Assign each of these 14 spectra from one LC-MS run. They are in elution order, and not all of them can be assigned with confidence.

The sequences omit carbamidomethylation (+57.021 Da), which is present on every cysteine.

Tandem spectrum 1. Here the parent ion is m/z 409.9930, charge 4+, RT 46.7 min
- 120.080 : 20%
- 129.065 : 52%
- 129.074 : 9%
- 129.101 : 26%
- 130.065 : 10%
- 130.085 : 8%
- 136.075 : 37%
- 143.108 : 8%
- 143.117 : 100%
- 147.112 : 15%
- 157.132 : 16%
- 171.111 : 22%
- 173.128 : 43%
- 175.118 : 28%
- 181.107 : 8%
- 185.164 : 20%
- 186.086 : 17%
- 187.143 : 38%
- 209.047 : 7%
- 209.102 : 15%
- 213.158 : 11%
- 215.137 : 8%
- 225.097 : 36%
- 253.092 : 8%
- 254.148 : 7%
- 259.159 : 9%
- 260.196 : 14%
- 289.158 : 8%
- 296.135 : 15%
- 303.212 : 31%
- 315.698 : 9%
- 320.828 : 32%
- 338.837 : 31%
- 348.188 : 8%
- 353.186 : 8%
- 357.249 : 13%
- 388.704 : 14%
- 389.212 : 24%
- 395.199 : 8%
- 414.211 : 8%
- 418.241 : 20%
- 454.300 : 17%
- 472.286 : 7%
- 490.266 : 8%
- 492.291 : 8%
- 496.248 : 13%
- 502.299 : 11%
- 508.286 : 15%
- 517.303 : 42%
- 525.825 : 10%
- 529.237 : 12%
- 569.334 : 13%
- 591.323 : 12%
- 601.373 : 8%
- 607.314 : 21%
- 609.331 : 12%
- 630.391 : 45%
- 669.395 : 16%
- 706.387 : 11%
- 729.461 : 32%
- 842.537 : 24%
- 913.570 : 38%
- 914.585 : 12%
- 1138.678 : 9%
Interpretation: GAGLTVSHALVIVDRK at M+1, secure
Cleavages seen: 13 of 15 | Measured neutral mass: 1635.943 Da (M+1 peak)
Annotation: b2 129.065 | y1-H2O 129.101 | y1-NH3 130.085 | y1 147.112 | b3 186.086 | y4(2+) 259.159 | int SHA 296.135 | y2 303.212 | y5(2+) 315.698 | b8-H2O(2+) 353.186 | b9-H2O(2+) 388.704 | int VSHA 395.199 | y3 418.241 | y4 517.303 | y9(2+) 525.825 | y10(2+) 569.334 | y5 630.391 | y12(2+) 669.395 | y6 729.461 | y7 842.537 | y8 913.570

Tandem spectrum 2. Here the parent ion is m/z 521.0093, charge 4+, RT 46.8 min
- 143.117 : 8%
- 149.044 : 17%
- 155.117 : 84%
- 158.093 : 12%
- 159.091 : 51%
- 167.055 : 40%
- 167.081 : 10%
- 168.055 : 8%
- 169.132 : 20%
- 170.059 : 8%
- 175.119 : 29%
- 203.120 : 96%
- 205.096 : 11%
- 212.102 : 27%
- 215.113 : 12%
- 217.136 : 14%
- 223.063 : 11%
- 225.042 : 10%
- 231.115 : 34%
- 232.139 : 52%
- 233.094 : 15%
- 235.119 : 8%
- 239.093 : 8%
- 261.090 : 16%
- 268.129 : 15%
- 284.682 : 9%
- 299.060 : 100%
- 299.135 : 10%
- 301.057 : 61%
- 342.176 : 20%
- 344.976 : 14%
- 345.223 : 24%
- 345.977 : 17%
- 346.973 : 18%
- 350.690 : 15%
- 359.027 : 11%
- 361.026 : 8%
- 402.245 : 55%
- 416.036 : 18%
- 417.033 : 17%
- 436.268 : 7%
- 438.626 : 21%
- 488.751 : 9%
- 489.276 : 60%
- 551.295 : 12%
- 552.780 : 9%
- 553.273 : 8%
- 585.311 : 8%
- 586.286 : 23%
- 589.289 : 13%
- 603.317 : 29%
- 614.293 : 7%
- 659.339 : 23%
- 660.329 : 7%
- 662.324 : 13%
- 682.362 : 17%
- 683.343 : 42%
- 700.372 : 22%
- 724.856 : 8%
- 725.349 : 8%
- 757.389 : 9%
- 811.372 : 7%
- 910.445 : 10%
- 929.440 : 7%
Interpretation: VMEN(deam)GKLHPSTWPNSGIGR, probable
Cleavages seen: 9 of 18 | Measured neutral mass: 2080.008 Da
Annotation: y1-NH3 158.093 | immonium W 159.091 | y1 175.119 | a2 203.120 | int PN 212.102 | y2-NH3 215.113 | b2 231.115 | y2 232.139 | int ME-CO 233.094 | int HP 235.119 | int ME 261.090 | int PNS 299.135 | y7-NH3(2+) 342.176 | y3 345.223 | y7(2+) 350.690 | y4 402.245 | int GKLH 436.268 | y5 489.276 | y6-H2O 585.311 | b11-H2O(2+) 589.289 | y6 603.317 | y7-H2O 682.362 | y7-NH3 683.343 | y7 700.372 | b8 910.445

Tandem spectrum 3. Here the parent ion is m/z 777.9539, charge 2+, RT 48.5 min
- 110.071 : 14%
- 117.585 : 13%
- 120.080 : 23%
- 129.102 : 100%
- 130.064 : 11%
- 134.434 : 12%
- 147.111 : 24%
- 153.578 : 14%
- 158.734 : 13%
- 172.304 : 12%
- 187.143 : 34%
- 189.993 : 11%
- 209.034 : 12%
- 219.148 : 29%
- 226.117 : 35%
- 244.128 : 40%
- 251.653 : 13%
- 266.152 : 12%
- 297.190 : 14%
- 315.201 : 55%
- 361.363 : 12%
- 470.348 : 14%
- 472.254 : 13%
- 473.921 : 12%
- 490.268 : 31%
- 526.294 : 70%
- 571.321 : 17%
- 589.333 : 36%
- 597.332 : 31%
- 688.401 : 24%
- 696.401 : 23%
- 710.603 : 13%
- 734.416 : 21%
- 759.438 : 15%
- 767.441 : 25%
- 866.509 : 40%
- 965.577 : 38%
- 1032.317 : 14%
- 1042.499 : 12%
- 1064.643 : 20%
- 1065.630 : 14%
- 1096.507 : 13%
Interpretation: VFDKVVVAVAPNPAK at M+1, secure
Cleavages seen: 9 of 14 | Measured neutral mass: 1553.893 Da (M+1 peak)
Annotation: immonium F 120.080 | y1-H2O 129.102 | y1 147.111 | a2 219.148 | int DK 244.128 | y3-H2O 297.190 | y3 315.201 | b4-H2O 472.254 | b4 490.268 | y5 526.294 | b5-H2O 571.321 | b5 589.333 | y6 597.332 | b6 688.401 | y7 696.401 | y8 767.441 | y9 866.509 | y10 965.577 | y11 1064.643

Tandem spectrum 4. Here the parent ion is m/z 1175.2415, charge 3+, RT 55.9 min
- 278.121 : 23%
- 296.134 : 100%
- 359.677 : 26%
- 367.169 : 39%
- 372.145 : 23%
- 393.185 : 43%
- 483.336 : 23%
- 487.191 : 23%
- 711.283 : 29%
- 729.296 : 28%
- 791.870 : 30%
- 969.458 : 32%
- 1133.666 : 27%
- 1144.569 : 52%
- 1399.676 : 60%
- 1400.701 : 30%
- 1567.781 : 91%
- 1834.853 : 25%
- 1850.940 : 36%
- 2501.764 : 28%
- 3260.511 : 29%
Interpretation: SHAAGGM(ox)TPPAALTPSHAPSVPAPSAPAAGSAAMNINK at M+2, uncertain
Measured neutral mass: 3522.703 Da (M+2 peak)
Annotation: b3-H2O 278.121 | b3 296.134 | b4 367.169 | int PSHA 393.185 | b8-H2O 711.283 | b8 729.296 | b17-H2O(2+) 791.870 | y12 1144.569 | y15 1399.676 | y17 1567.781 | y20 1850.940

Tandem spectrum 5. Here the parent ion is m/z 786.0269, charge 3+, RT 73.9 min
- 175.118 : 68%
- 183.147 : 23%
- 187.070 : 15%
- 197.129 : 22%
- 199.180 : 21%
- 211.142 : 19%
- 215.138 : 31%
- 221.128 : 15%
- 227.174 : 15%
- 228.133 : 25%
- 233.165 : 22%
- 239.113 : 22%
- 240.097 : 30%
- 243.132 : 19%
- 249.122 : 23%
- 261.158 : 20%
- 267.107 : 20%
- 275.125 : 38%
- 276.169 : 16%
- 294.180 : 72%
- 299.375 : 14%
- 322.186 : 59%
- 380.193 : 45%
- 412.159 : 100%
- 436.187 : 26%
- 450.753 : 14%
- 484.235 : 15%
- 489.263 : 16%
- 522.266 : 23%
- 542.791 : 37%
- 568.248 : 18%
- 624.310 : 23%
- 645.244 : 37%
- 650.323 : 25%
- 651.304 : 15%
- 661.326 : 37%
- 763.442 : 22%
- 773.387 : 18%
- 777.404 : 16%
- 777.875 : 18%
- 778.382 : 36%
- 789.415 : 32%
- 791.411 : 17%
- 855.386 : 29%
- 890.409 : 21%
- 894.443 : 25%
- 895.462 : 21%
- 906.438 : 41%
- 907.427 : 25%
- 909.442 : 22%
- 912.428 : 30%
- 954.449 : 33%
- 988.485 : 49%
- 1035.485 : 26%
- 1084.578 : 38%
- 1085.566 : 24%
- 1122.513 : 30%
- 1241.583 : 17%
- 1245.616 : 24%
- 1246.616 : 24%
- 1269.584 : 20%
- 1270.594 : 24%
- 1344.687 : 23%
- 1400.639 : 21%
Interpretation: FCHAEPLVMFSEQQQAEFR at M+2, secure
Cleavages seen: 12 of 18 | Measured neutral mass: 2355.059 Da (M+2 peak)
Annotation: y1 175.118 | y2 322.186 | y4 522.266 | b5 645.244 | y5 650.323 | y6 778.382 | b7 855.386 | y7 906.438 | b8 954.449 | y8 1035.485 | y9 1122.513 | y10 1269.584 | y10 M+1 1270.594

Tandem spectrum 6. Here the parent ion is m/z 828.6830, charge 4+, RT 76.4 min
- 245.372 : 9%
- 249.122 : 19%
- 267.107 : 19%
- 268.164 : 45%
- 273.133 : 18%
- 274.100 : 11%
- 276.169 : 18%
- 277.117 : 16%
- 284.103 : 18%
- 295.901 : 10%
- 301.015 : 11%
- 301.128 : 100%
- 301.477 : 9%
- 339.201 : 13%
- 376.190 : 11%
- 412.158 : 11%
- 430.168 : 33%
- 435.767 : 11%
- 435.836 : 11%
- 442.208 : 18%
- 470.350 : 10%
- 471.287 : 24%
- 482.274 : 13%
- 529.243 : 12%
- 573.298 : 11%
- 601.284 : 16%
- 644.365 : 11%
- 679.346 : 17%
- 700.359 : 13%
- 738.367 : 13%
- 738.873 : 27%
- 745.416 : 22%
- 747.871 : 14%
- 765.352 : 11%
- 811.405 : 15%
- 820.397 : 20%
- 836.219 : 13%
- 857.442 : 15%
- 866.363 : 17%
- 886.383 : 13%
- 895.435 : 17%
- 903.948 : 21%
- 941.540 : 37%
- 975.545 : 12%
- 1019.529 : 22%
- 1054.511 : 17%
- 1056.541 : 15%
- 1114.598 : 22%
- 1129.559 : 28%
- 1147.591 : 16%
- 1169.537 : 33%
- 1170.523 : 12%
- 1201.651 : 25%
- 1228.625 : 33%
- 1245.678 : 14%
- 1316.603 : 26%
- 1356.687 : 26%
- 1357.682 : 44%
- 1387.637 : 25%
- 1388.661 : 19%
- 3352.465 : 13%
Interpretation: LRPDYIGFGPIFKPGSKEDHDPVTGIEGLR at M+1, uncertain
Measured neutral mass: 3310.703 Da (M+1 peak)
Annotation: b4 482.274 | y6 644.365 | y7 745.416 | y17-NH3(2+) 895.435 | y17(2+) 903.948 | y9 941.540 | b9 1019.529

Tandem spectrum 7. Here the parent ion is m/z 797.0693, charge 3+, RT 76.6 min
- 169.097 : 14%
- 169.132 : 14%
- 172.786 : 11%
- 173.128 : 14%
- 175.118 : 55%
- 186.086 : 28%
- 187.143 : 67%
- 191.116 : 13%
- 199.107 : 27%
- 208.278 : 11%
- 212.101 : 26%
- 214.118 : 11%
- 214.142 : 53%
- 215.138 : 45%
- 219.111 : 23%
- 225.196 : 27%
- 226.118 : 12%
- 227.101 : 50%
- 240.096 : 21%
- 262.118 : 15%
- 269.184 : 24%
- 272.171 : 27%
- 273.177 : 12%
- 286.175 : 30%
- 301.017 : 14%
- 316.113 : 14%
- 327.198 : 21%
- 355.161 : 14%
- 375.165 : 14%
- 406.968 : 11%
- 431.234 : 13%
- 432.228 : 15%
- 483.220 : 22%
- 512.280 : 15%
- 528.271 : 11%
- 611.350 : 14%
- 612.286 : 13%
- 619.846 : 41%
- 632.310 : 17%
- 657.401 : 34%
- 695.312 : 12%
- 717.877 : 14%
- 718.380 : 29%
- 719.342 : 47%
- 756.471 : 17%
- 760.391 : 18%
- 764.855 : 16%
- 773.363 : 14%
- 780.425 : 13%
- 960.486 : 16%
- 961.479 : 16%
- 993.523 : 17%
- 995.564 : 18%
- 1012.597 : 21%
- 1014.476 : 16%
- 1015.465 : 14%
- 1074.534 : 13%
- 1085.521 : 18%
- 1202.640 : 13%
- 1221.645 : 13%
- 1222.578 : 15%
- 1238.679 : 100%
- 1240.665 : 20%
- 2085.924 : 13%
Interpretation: ANVNLVSDPNYLQQLSNSGAQR at M+1, probable
Cleavages seen: 8 of 21 | Measured neutral mass: 2388.186 Da (M+1 peak)
Annotation: y1 175.118 | b2 186.086 | y4 431.234 | b5 512.280 | b6 611.350 | y6 632.310 | y7 719.342 | y9 960.486

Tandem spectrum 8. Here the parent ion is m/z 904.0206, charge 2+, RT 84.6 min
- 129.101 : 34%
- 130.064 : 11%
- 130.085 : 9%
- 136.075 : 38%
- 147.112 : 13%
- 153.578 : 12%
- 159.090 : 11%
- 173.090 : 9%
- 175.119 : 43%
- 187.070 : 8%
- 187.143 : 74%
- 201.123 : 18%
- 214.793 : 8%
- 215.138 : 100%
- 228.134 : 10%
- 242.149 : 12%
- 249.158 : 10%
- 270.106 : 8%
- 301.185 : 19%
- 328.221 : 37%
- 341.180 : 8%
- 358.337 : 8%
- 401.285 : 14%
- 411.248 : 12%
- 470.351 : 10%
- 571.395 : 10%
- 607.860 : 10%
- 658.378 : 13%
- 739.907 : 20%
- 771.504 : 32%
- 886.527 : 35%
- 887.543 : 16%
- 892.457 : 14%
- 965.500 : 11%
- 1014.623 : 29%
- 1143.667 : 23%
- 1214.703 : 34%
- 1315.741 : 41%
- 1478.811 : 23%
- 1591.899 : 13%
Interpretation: TLLYTAEKDTVAVLIR at M+1, secure
Cleavages seen: 11 of 15 | Measured neutral mass: 1806.027 Da (M+1 peak)
Annotation: immonium Y 136.075 | int TA 173.090 | y1 175.119 | a2 187.143 | int TV 201.123 | b2 215.138 | b3 328.221 | y3 401.285 | y5 571.395 | y11(2+) 607.860 | y12(2+) 658.378 | y13(2+) 739.907 | y7 771.504 | y8 886.527 | y9 1014.623 | y10 1143.667 | y11 1214.703 | y12 1315.741 | y13 1478.811 | y14 1591.899

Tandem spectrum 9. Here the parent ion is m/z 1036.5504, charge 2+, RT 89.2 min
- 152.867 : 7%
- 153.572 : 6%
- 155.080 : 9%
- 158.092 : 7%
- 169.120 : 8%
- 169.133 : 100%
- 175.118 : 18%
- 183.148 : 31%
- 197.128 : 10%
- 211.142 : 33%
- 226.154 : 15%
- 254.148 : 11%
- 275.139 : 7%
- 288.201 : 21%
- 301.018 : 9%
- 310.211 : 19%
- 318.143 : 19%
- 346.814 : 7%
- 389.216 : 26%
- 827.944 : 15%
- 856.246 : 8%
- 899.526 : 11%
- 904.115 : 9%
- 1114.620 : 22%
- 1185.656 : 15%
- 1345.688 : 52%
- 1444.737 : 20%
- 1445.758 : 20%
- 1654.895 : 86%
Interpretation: YGPVPLVCASQQQLLELR at M+1, secure
Cleavages seen: 9 of 17 | Measured neutral mass: 2071.086 Da (M+1 peak)
Annotation: int GP 155.080 | y1-NH3 158.092 | int PV-CO 169.133 | y1 175.118 | int PL-CO 183.148 | int PV 197.128 | int PL 211.142 | int GPV 254.148 | y2 288.201 | int VPL 310.211 | b3 318.143 | y14(2+) 827.944 | y7 899.526 | y9 1114.620 | y10 1185.656 | y11 1345.688 | y12 1444.737 | y14 1654.895

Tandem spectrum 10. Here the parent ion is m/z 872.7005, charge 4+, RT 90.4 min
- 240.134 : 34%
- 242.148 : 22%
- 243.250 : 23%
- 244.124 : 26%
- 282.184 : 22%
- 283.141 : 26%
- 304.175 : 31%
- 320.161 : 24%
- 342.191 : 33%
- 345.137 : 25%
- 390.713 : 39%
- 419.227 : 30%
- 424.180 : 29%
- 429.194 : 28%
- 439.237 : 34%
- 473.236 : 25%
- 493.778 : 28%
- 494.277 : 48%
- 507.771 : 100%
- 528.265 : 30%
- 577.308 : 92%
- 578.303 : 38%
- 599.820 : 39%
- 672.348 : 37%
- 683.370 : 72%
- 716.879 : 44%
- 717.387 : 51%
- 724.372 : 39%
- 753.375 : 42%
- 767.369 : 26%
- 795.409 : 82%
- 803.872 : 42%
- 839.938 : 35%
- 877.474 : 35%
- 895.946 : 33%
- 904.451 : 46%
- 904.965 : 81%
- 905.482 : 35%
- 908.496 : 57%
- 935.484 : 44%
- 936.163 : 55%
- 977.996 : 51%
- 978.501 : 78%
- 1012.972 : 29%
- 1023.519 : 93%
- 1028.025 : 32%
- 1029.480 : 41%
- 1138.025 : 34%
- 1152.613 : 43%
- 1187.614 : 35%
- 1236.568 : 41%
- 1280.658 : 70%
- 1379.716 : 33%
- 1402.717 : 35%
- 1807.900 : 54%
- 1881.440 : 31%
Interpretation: KTDQPLPPHVTFAVFPTTEVEKDLAFPAYAR at M+2, secure
Cleavages seen: 15 of 30 | Measured neutral mass: 3486.773 Da (M+2 peak)
Annotation: int TFA 320.161 | b6(2+) 342.191 | int TDQ 345.137 | b7(2+) 390.713 | int VTFA 419.227 | int PTTE 429.194 | b8(2+) 439.237 | b4 473.236 | b9(2+) 507.771 | int PTTEV 528.265 | y5 577.308 | b12-H2O(2+) 672.348 | b6 683.370 | b13(2+) 716.879 | b13(2+) M+1 717.387 | y6 724.372 | y7 795.409 | b15(2+) 839.938 | b8 877.474 | y16-NH3(2+) 895.946 | y16(2+) 904.451 | y8 908.496 | y17(2+) 977.996 | y17(2+) M+1 978.501 | y9 1023.519 | y11 1280.658 | y12 1379.716 | y16 1807.900

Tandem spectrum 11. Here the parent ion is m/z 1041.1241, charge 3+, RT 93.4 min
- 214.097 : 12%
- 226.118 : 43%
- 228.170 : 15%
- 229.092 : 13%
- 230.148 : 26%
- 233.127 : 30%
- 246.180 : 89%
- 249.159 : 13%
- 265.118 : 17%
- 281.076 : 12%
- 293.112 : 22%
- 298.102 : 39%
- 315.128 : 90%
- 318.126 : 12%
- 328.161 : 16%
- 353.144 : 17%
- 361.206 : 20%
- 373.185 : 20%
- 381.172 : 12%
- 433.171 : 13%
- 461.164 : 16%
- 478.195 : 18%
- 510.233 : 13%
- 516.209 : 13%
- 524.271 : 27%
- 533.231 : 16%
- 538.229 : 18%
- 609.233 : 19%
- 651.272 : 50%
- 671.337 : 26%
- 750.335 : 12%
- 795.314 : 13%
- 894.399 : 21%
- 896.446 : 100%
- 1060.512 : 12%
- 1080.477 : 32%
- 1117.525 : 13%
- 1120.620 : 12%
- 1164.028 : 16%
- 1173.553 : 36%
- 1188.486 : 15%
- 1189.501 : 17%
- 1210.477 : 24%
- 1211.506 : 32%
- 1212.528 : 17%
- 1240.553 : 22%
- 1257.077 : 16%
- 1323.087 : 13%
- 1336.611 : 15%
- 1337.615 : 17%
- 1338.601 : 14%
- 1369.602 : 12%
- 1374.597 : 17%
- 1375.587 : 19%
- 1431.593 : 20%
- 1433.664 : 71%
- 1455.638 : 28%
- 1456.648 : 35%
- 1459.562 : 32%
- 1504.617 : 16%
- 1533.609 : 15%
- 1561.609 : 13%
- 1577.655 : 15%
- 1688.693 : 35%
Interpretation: GQEYMWWNNVETKPYGGYPQFYDVK and a sodium ion in place of a proton (+21.982 Da), position not fixed by the fragments, probable
Measured neutral mass: 3120.350 Da
Annotation: int PQ 226.118 | y2-H2O 228.170 | int NN 229.092 | int TK 230.148 | y2 246.180 | int EY-CO 265.118 | int EY 293.112 | b3-NH3 298.102 | b3 315.128 | int MW 318.126 | int NNV 328.161 | y3 361.206 | int PQF 373.185 | int E(na)TK 381.172 | b4-NH3 461.164 | b4 478.195 | y4 524.271 | int PYGGY 538.229 | b5 609.233 | int PQFYD 651.272 | y5 671.337 | b6 795.314 | y7 896.446 | y19(2+) 1164.028 | y10 1173.553 | y20(2+) 1257.077 | y11 1336.611 | y11 M+1 1337.615 | y12 1433.664 | b11 1459.562 | b13 1688.693

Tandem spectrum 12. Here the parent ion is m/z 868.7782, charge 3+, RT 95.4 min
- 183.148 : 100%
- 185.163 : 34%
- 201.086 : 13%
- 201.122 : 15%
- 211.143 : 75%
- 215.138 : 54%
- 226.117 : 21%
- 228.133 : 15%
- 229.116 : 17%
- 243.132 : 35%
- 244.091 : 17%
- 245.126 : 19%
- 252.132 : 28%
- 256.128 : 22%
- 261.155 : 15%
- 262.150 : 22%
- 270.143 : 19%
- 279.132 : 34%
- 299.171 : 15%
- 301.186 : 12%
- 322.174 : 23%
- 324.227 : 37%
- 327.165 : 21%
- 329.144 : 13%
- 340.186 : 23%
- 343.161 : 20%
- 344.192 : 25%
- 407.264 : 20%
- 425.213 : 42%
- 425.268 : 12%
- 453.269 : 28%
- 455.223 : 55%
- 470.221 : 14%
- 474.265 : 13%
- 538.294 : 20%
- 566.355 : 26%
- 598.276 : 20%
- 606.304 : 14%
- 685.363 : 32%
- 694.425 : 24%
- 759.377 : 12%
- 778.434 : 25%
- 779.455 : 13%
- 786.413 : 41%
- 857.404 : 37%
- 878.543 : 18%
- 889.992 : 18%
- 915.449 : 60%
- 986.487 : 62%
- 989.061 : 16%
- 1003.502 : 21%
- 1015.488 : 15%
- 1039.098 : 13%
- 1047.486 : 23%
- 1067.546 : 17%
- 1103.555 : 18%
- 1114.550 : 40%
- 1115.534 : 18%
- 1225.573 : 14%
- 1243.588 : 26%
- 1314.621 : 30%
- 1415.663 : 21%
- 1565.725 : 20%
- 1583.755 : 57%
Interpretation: ELPILPASAQPATAEQAETFIYSR at M+1, probable
Cleavages seen: 16 of 23 | Measured neutral mass: 2603.313 Da (M+1 peak)
Annotation: int LP-CO 183.148 | int AE 201.086 | int LP 211.143 | a2 215.138 | int QP 226.117 | b2 243.132 | y2-NH3 245.126 | int PAT-H2O 252.132 | int PAS 256.128 | y2 262.150 | int PAT 270.143 | b3-H2O 322.174 | int LPI 324.227 | int PASA 327.165 | int AEQ 329.144 | b3 340.186 | y3 425.213 | b4 453.269 | int PASAQ 455.223 | int PATAE 470.221 | y4 538.294 | b5 566.355 | int PATAEQ 598.276 | y5 685.363 | y6 786.413 | y7 915.449 | y8 986.487 | y9 1114.550 | y10-H2O 1225.573 | y10 1243.588 | y11 1314.621 | y12 1415.663 | y14-H2O 1565.725 | y14 1583.755

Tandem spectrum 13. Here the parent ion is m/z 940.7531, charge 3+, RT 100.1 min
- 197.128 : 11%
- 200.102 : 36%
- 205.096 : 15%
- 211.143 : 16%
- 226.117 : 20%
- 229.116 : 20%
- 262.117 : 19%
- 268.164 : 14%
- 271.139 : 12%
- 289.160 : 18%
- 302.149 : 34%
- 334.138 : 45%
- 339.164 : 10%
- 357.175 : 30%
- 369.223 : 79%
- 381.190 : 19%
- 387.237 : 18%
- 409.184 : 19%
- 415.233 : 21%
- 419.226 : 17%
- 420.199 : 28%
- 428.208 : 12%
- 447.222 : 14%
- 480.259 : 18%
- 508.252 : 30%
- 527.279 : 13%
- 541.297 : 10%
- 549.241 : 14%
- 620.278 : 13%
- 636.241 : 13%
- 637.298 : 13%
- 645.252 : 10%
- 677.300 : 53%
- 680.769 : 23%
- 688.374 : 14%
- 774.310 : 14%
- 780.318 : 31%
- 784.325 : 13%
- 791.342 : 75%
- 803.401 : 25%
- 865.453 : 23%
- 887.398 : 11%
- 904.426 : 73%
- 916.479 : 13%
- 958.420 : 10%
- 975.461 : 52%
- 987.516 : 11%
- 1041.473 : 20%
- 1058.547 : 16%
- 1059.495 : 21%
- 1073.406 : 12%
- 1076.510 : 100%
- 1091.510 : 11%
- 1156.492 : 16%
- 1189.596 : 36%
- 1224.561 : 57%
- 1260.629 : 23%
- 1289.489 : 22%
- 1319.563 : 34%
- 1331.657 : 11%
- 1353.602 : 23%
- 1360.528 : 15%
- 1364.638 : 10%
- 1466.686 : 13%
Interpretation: GFGFVEM(ox)SSDSEAQAAITALNGAEMGGR at M+1, secure
Cleavages seen: 20 of 27 | Measured neutral mass: 2819.237 Da (M+1 peak)
Annotation: int AQ 200.102 | b2 205.096 | int VE 229.116 | b3 262.117 | int AQA 271.139 | y3 289.160 | a4 381.190 | b4 409.184 | y4 420.199 | a5 480.259 | b5 508.252 | y5 549.241 | y6 620.278 | b6 637.298 | y7 677.300 | y8-NH3 774.310 | b7 784.325 | y8 791.342 | y9-NH3 887.398 | y9 904.426 | y10 975.461 | y11 1076.510 | y12 1189.596 | y13 1260.629 | b12 1289.489 | y14 1331.657 | b13 1360.528

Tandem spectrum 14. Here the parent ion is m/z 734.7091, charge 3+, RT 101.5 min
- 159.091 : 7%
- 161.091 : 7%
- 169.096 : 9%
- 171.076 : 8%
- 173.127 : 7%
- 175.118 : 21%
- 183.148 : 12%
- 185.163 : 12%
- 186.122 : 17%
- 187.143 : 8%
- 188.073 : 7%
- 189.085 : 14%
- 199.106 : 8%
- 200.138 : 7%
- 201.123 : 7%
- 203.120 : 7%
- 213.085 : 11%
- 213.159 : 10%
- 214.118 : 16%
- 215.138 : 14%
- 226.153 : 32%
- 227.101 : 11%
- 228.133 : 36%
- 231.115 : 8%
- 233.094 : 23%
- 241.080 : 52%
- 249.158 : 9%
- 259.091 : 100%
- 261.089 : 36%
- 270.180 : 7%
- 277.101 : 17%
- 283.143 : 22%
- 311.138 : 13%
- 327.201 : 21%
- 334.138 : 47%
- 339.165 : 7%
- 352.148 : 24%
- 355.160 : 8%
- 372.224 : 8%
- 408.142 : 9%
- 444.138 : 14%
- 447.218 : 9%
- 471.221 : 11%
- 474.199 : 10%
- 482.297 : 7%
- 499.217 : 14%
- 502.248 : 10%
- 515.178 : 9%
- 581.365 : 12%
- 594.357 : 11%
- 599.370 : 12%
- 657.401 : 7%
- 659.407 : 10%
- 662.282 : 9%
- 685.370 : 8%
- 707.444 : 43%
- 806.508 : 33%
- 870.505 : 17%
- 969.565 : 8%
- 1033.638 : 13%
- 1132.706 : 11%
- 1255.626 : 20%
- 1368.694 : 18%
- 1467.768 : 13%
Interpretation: STYFYPKPLTGLVINVMEE at M+1, secure
Cleavages seen: 9 of 18 | Measured neutral mass: 2201.105 Da (M+1 peak)
Annotation: a2 161.091 | b2-H2O 171.076 | b2 189.085 | y2-H2O 259.091 | int GLV 270.180 | y2 277.101 | int VIN 327.201 | b3-H2O 334.138 | b3 352.148 | y3 408.142 | a4 471.221 | int YFY 474.199 | int PLTGL 482.297 | b4 499.217 | int PLTGLV 581.365 | int PKPLTG 594.357 | b5 662.282 | b11 1255.626 | b12 1368.694 | b13 1467.768

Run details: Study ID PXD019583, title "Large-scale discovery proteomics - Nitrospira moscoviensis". Biological source: Nitrospira moscoviensis. Protease: trypsin. Instrument: Q Exactive.